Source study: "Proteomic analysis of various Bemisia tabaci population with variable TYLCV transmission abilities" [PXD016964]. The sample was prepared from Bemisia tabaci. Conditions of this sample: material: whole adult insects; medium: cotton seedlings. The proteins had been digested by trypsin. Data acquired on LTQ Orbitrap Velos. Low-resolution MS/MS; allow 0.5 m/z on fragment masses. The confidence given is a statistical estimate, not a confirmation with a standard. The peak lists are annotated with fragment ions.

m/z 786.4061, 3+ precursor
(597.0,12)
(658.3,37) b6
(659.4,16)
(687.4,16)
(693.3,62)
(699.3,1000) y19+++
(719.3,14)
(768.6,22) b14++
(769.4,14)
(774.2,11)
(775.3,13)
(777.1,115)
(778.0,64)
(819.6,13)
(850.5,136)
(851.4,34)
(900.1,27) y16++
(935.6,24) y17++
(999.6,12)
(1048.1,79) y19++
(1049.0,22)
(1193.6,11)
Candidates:
- YVPQAVPPHAWTSTYLNTGVR [fairly confident]
Chemical formula: C109H161N29O30 | Backbone bonds with an ion: 5 of 20